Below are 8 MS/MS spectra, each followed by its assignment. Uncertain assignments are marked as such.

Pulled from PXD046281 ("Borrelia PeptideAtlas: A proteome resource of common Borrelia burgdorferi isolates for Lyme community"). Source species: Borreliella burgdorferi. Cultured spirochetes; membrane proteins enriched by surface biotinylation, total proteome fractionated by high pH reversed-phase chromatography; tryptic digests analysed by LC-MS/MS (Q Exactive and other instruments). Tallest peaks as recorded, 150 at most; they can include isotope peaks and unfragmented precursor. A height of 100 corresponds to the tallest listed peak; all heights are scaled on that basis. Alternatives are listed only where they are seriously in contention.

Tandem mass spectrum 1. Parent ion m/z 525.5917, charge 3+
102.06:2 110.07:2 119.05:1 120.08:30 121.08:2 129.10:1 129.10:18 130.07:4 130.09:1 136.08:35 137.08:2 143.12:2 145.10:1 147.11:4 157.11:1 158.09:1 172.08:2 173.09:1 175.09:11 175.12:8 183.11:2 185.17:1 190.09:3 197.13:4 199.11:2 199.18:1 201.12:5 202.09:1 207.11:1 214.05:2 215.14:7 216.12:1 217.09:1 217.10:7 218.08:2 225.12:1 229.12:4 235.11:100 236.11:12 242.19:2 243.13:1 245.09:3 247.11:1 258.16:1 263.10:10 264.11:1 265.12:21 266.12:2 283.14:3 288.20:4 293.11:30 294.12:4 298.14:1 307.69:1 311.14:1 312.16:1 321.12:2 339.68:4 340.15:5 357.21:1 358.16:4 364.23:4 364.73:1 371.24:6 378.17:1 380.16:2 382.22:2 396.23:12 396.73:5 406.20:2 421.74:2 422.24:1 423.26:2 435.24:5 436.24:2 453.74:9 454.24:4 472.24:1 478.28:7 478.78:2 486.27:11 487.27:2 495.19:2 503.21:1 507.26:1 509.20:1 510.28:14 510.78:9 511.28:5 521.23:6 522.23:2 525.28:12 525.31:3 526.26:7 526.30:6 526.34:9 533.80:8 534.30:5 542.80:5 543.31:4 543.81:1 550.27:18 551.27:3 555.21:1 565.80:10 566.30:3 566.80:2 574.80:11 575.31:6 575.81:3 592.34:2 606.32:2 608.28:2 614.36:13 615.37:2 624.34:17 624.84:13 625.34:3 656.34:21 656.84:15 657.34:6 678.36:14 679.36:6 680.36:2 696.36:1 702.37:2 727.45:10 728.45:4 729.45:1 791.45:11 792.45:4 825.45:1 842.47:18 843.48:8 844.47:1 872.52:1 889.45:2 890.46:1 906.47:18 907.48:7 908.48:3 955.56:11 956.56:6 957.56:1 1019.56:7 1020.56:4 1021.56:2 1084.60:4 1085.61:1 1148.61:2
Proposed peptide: DFYEIDLKDIM(+15.99)R at M+1 (prob. 99%)
Neutral mass: 1573.753 Da (M+1 peak)
Assigned peaks:
175.12,y(1)
435.24,y(3)
550.27,y(4)
678.36,y(5)
339.68,y(5)^2
791.45,y(6)
396.23,y(6)^2
906.47,y(7)
453.74,y(7)^2
1019.56,y(8)
510.28,y(8)^2
1148.61,y(9)
574.80,y(9)^2
656.34,y(10)^2
263.10,b(2)
555.21,b(4)
157.11,y(1)-18
158.09,y(1)-17
258.16,y(2)-64
371.24,y(3)-64
486.27,y(4)-64
614.36,y(5)-64
307.69,y(5)-64^2
727.45,y(6)-64
364.23,y(6)-64^2
842.47,y(7)-64
889.45,y(7)-17
421.74,y(7)-64^2
955.56,y(8)-64
478.28,y(8)-64^2
1084.60,y(9)-64
542.80,y(9)-64^2
565.80,y(9)-18^2
624.34,y(10)-64^2
245.09,b(2)-18
235.11,a(2)
201.12,ID-28 internal
215.14,EI-28 internal
225.12,EI-18 internal
229.12,ID internal
242.19,LK internal
243.13,EI internal
265.12,YE-28 internal
283.14,FY-28 internal
293.11,YE internal
311.14,FY internal
340.15,EID-18 internal
357.21,DLK internal
358.16,EID internal
406.20,YEI internal
472.24,DLKD internal
521.23,YEID internal
102.06,immonium E
120.08,immonium F
136.08,immonium Y
121.08,immonium F iso1
137.08,immonium Y iso1
236.11,a(2) iso1
264.11,b(2) iso1
266.12,YE-28 internal iso1
294.12,YE internal iso1
364.73,y(6)-64^2 iso1
396.73,y(6)^2 iso1
422.24,y(7)-64^2 iso1
436.24,y(3) iso1
454.24,y(7)^2 iso1
478.78,y(8)-64^2 iso1
487.27,y(4)-64 iso1
510.78,y(8)^2 iso1
511.28,y(8)^2 iso2
522.23,YEID internal iso1
543.31,y(9)-64^2 iso1
543.81,y(9)-64^2 iso2
551.27,y(4) iso1
566.30,y(9)-18^2 iso1
566.80,y(9)-18^2 iso2
575.31,y(9)^2 iso1
575.81,y(9)^2 iso2
615.37,y(5)-64 iso1
624.84,y(10)-64^2 iso1
625.34,y(10)-64^2 iso2
656.84,y(10)^2 iso1
657.34,y(10)^2 iso2
679.36,y(5) iso1
680.36,y(5) iso2
728.45,y(6)-64 iso1
729.45,y(6)-64 iso2
792.45,y(6) iso1
843.48,y(7)-64 iso1
844.47,y(7)-64 iso2
890.46,y(7)-17 iso1
907.48,y(7) iso1
908.48,y(7) iso2
956.56,y(8)-64 iso1
957.56,y(8)-64 iso2
1020.56,y(8) iso1
1021.56,y(8) iso2
1085.61,y(9)-64 iso1

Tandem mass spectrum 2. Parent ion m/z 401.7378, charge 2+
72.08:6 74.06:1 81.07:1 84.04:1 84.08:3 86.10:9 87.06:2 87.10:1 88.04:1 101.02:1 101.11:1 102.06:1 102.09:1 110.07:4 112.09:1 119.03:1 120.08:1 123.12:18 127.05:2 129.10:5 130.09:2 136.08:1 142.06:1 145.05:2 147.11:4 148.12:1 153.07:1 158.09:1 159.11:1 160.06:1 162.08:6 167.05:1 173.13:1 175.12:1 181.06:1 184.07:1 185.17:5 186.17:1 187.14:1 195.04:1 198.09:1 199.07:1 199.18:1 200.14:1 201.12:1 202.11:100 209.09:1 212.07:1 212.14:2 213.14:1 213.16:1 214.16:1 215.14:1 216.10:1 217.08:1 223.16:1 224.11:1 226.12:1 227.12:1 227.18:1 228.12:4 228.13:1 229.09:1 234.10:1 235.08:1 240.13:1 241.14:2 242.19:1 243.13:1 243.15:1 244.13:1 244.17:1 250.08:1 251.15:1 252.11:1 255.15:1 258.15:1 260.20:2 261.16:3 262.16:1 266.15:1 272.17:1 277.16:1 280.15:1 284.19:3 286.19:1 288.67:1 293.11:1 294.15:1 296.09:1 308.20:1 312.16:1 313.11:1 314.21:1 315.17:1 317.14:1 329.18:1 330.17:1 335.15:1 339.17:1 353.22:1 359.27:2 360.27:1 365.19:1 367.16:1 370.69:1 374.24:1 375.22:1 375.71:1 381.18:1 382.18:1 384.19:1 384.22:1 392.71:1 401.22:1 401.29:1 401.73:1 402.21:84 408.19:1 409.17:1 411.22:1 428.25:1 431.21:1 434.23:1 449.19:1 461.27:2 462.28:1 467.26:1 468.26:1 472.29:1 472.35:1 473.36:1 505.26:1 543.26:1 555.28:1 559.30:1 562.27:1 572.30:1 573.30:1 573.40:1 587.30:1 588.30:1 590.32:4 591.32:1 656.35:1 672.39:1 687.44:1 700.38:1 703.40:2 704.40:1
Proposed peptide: VITN(+0.98)NLK (prob. 60%) / VITNN(+0.98)LK (prob. 35%)
Neutral mass: 801.461 Da
Assigned peaks, taking the likeliest candidate:
147.11,y(1)
260.20,y(2)
374.24,y(3)
590.32,y(5)
703.40,y(6)
213.16,b(2)
314.21,b(3)
129.10,y(1)-18
130.09,y(1)-17
242.19,y(2)-18
572.30,y(5)-18
411.22,b(4)-18
185.17,a(2)
72.08,immonium V
74.06,immonium T
84.08,immonium K-17
86.10,immonium L/I
87.06,immonium N
101.11,immonium K
87.10,immonium L/I iso1
148.12,y(1) iso1
186.17,a(2) iso1
214.16,b(2) iso1
573.30,y(5)-18 iso1
591.32,y(5) iso1
704.40,y(6) iso1

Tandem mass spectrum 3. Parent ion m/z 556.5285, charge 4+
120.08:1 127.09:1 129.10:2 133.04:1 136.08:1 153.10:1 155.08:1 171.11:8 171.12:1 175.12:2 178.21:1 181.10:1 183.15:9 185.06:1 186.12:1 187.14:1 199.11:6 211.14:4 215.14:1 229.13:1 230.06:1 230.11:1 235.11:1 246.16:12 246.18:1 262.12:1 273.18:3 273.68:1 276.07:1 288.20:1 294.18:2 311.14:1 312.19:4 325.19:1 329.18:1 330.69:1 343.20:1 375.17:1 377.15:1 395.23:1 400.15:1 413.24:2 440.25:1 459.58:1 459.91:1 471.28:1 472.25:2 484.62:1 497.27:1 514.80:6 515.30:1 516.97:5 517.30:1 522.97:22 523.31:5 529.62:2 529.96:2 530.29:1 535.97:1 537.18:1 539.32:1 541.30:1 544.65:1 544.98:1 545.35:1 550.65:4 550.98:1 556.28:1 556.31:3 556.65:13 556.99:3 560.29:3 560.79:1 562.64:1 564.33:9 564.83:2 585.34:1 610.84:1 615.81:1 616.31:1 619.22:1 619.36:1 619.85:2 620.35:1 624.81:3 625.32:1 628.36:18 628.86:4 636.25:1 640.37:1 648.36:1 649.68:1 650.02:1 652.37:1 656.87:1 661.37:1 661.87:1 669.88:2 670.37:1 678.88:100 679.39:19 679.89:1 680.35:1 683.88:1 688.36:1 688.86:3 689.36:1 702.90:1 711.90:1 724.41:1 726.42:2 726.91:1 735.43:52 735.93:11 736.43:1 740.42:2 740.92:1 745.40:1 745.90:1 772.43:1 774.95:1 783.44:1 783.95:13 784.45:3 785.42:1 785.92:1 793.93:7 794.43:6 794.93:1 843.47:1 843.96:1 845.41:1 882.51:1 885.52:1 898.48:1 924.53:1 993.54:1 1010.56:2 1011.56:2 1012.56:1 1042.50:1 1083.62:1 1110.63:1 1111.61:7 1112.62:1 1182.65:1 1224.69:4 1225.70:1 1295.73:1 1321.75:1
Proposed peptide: no reliable match
Neutral mass: 2222.085 Da

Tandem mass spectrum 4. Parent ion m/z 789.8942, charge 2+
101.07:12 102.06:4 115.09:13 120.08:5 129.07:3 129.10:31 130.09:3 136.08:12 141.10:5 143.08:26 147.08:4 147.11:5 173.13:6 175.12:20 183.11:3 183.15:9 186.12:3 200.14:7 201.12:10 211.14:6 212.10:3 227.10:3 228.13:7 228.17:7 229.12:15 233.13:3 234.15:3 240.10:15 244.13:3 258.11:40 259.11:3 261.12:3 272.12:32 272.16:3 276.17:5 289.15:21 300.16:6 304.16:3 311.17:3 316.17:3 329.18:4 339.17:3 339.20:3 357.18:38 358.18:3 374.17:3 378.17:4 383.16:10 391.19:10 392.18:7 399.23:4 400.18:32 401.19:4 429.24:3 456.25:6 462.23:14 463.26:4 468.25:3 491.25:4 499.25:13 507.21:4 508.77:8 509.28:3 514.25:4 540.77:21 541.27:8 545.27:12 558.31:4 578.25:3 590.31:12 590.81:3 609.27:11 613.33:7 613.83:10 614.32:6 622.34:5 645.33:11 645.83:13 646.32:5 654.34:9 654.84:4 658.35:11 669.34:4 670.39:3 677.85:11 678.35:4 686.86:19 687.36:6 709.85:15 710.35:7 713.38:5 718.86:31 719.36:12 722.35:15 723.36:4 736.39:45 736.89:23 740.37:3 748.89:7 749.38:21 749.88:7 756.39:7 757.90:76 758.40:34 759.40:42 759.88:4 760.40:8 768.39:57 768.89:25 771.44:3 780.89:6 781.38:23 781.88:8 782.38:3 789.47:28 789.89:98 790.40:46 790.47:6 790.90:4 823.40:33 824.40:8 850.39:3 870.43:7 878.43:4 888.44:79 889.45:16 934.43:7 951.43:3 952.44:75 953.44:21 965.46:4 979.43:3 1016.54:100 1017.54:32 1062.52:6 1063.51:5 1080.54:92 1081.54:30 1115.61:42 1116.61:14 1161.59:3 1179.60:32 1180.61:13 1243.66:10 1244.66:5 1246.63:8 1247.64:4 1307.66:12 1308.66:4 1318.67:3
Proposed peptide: (+42.01)-VEQVKETLM(+15.99)ASER at M+1 (prob. 85%)
Neutral mass: 1577.774 Da (M+1 peak)
Assigned peaks:
175.12,y(1)
304.16,y(2)
391.19,y(3)
462.23,y(4)
609.27,y(5)
722.35,y(6)
823.40,y(7)
952.44,y(8)
1080.54,y(9)
540.77,y(9)^2
1179.60,y(10)
590.31,y(10)^2
1307.66,y(11)
654.34,y(11)^2
718.86,y(12)^2
374.17,y(3)-17
545.27,y(5)-64
658.35,y(6)-64
759.40,y(7)-64
888.44,y(8)-64
934.43,y(8)-18
1016.54,y(9)-64
1062.52,y(9)-18
1063.51,y(9)-17
508.77,y(9)-64^2
1115.61,y(10)-64
1161.59,y(10)-18
558.31,y(10)-64^2
1243.66,y(11)-64
622.34,y(11)-64^2
645.33,y(11)-18^2
645.83,y(11)-17^2
686.86,y(12)-64^2
709.85,y(12)-18^2
780.89,prec-17^2
339.17,EQV-18 internal
357.18,EQV internal
101.07,immonium Q
102.06,immonium E
358.18,EQV internal iso1
509.28,y(9)-64^2 iso1
541.27,y(9)^2 iso1
590.81,y(10)^2 iso1
646.32,y(11)-17^2 iso1
654.84,y(11)^2 iso1
687.36,y(12)-64^2 iso1
710.35,y(12)-18^2 iso1
719.36,y(12)^2 iso1
723.36,y(6) iso1
760.40,y(7)-64 iso1
781.38,prec-17^2 iso1
781.88,prec-17^2 iso2
782.38,prec-17^2 iso3
824.40,y(7) iso1
889.45,y(8)-64 iso1
953.44,y(8) iso1
1017.54,y(9)-64 iso1
1081.54,y(9) iso1
1116.61,y(10)-64 iso1
1180.61,y(10) iso1
1244.66,y(11)-64 iso1
1308.66,y(11) iso1

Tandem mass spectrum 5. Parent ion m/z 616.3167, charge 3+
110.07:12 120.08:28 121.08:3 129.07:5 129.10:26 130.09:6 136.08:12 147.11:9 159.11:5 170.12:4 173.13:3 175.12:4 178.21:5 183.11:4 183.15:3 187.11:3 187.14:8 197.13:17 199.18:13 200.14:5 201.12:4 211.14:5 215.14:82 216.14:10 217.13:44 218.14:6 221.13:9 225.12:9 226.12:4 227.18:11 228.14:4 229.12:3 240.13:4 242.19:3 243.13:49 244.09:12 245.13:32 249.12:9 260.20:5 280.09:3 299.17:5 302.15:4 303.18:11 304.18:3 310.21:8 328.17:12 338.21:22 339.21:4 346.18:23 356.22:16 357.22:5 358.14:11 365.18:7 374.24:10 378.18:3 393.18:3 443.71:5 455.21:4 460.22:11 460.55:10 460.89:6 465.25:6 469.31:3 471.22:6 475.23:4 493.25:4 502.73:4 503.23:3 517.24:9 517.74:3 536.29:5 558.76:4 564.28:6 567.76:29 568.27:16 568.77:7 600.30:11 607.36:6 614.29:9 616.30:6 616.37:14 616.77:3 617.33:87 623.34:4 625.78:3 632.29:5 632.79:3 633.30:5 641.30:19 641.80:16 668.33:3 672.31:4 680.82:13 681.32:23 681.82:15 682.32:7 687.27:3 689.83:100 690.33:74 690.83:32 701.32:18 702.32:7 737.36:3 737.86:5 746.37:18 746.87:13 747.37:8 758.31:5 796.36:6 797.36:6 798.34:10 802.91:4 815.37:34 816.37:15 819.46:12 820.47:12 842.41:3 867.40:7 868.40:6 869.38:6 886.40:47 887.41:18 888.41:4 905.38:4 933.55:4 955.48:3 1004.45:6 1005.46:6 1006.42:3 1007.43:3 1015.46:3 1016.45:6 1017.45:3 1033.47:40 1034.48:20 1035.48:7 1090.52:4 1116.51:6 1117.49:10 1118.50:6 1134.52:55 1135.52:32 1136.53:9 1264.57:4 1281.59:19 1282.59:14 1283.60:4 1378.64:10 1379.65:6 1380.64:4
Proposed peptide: unknown
Neutral mass: 1845.928 Da

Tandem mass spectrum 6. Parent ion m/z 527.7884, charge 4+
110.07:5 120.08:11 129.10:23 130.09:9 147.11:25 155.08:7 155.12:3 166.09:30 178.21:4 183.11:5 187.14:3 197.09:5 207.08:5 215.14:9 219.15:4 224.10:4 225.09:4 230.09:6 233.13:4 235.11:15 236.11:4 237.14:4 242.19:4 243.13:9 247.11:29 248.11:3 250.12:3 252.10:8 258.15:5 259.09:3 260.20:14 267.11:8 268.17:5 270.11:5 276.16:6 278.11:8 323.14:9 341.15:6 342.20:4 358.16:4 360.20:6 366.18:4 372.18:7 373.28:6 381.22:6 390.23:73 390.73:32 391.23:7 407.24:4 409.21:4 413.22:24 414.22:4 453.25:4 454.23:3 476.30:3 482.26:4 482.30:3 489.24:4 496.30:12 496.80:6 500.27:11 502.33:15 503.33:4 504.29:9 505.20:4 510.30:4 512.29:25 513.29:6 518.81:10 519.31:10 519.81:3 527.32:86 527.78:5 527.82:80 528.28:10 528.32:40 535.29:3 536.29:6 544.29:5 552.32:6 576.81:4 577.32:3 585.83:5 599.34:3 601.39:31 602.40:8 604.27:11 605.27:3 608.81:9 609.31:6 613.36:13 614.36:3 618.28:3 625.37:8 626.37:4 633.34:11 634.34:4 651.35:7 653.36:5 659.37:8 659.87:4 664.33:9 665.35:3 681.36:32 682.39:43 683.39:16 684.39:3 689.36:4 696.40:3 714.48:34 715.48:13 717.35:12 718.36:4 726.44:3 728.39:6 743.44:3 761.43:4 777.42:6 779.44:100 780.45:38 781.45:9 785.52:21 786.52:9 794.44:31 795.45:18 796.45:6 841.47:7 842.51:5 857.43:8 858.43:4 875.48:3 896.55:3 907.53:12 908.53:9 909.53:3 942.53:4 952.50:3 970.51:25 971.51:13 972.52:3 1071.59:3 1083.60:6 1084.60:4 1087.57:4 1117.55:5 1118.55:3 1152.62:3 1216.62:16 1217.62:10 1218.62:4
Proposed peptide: VM(+15.99)LEDIKLEEIPGIVHEK (prob. 99%)
Neutral mass: 2107.124 Da
Assigned peaks:
147.11,y(1)
276.16,y(2)
413.22,y(3)
512.29,y(4)
625.37,y(5)
682.39,y(6)
779.44,y(7)
390.23,y(7)^2
696.40,y(12)^2
247.11,b(2)
360.20,b(3)
489.24,b(4)
604.27,b(5)
717.35,b(6)
1087.57,b(9)
544.29,b(9)^2
1216.62,b(10)
608.81,b(10)^2
129.10,y(1)-18
130.09,y(1)-17
258.15,y(2)-18
761.43,y(7)-18
381.22,y(7)-18^2
183.11,b(2)-64
653.36,b(6)-64
781.45,b(7)-64
535.29,b(9)-18^2
1152.62,b(10)-64
689.36,a(6)
268.17,IPG internal
358.16,LED internal
366.18,VHE internal
372.18,LEE internal
407.24,GIVH internal
500.27,KLEE internal
504.29,PGIVH internal
505.20,M(+15.99)LED internal
633.34,PGIVHE internal
110.07,immonium H
248.11,b(2) iso1
390.73,y(7)^2 iso1
391.23,y(7)^2 iso2
414.22,y(3) iso1
513.29,y(4) iso1
605.27,b(5) iso1
609.31,b(10)^2 iso1
626.37,y(5) iso1
634.34,PGIVHE internal iso1
683.39,y(6) iso1
684.39,y(6) iso2
718.36,b(6) iso1
780.45,y(7) iso1
1217.62,b(10) iso1
1218.62,b(10) iso2

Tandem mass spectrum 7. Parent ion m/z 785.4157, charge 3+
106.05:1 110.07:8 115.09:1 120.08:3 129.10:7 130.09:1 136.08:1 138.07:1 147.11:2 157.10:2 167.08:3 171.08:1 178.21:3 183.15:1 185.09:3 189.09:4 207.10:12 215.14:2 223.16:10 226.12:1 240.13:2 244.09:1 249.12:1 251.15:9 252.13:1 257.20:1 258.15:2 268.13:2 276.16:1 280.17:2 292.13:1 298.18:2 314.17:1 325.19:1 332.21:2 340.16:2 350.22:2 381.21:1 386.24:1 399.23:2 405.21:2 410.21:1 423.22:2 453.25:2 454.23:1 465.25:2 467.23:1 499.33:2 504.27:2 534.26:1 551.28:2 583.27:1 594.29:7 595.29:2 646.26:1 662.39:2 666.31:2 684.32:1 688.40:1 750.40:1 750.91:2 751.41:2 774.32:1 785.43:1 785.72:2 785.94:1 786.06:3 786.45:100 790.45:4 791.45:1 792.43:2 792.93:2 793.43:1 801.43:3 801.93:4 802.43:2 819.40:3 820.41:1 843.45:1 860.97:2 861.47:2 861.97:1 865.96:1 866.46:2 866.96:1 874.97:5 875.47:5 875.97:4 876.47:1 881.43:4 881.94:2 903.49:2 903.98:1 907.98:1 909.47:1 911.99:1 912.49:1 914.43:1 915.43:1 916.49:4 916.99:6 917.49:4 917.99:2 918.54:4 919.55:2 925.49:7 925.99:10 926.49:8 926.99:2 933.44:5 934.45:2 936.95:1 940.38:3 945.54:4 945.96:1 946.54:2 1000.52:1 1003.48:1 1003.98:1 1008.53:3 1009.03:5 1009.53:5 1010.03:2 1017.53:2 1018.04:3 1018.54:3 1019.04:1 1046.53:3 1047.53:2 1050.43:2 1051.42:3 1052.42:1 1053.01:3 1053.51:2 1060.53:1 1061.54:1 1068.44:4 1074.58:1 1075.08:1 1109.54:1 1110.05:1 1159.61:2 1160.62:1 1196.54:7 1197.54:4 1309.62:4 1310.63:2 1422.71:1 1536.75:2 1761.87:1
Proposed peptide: KKEIYQKPLNEETFTPSITS at M+1 (prob. 90%)
Neutral mass: 2353.225 Da (M+1 peak)
Assigned peaks:
106.05,y(1)
207.10,y(2)
504.27,y(5)
257.20,b(2)
129.10,b(2)^2
386.24,b(3)
499.33,b(4)
662.39,b(5)
790.45,b(6)
918.54,b(7)
750.91,b(12)^2
801.43,b(13)^2
874.97,b(14)^2
925.49,b(15)^2
1017.53,b(17)^2
189.09,y(2)-18
792.43,b(13)-18^2
865.96,b(14)-18^2
866.46,b(14)-17^2
916.49,b(15)-18^2
916.99,b(15)-17^2
1008.53,b(17)-18^2
1009.03,b(17)-17^2
280.17,PSI-18 internal
298.18,PSI internal
325.19,PLN internal
399.23,TPSI internal
405.21,IYQ internal
454.23,PLNE internal
534.26,EIYQ internal
583.27,PLNEE internal
684.32,PLNEET internal
120.08,immonium F
136.08,immonium Y
751.41,b(12)^2 iso1
791.45,b(6) iso1
792.93,b(13)-18^2 iso1
793.43,b(13)-18^2 iso2
801.93,b(13)^2 iso1
802.43,b(13)^2 iso2
866.96,b(14)-17^2 iso1
875.47,b(14)^2 iso1
875.97,b(14)^2 iso2
876.47,b(14)^2 iso3
917.49,b(15)-17^2 iso1
917.99,b(15)-17^2 iso2
919.55,b(7) iso1
925.99,b(15)^2 iso1
926.49,b(15)^2 iso2
926.99,b(15)^2 iso3
1009.53,b(17)-17^2 iso1
1010.03,b(17)-17^2 iso2
1018.04,b(17)^2 iso1
1018.54,b(17)^2 iso2
1019.04,b(17)^2 iso3

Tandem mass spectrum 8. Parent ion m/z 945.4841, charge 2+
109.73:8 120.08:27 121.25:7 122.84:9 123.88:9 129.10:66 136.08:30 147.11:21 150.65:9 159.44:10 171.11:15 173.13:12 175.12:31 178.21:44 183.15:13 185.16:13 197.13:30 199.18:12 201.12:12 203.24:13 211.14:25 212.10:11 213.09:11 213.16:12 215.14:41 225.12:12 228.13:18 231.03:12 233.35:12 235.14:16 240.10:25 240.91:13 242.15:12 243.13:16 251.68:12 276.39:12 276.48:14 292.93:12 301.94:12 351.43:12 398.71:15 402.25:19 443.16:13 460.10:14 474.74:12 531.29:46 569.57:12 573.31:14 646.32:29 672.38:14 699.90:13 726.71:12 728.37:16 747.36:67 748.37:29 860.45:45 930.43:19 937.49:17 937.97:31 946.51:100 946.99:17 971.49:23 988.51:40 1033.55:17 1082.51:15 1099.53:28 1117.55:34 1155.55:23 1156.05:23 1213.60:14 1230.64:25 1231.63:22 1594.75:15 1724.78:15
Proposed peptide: no reliable match
Neutral mass: 1888.954 Da